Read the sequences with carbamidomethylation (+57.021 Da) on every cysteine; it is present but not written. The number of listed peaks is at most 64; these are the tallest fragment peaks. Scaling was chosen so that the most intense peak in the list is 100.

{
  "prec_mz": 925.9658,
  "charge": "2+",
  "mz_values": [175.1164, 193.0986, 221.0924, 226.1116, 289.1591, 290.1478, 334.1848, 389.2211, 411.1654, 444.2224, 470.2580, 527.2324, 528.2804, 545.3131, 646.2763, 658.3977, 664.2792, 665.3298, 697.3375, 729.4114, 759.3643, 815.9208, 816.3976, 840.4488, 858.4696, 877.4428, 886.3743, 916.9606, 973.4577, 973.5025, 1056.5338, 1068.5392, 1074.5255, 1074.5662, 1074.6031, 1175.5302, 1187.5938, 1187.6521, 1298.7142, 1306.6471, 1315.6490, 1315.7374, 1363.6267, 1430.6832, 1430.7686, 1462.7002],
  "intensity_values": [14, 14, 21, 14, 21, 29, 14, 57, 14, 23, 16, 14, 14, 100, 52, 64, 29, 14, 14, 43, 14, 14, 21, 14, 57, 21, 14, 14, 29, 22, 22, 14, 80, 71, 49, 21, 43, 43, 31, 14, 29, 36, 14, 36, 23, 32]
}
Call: GYISDQLTDEAIGVVDR - firm, 99%
Monoisotopic mass: 1849.9058 Da
Error: +6.1 ppm
Explained intensity: 52%
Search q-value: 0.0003
Source protein: Uncharacterized sulfatase YdeN (ydeN, P77318)
Residues: 252-268
Species: Escherichia coli
Neutral mass: 1849.917 Da
Stretches of unproven order: G1-Y2, S4-L7
Fragment ions:
mz,ion
545.3131,y(5)
1074.5255,y(10)
658.3977,y(6)
389.2211,y(3)
858.4696,y(8)
646.2763,b(6)-18
729.4114,y(7)
1462.7002,b(14)
290.1478,y(2)
973.5025,y(9)
1056.5338,y(10)-18
221.0924,b(2)
1175.5302,b(11)-18
175.1164,y(1)
193.0986,a(2)
528.2804,y(5)-17
759.3643,y(14)^2+
815.9208,y(15)^2+
840.4488,y(8)-18
916.9606,parent-18^2+
1363.6267,b(13)

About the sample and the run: Sample from Escherichia coli. The sample: extract: phosphopeptide enrichment. Digest: trypsin. Acquisition instrument: TripleTOF 5600.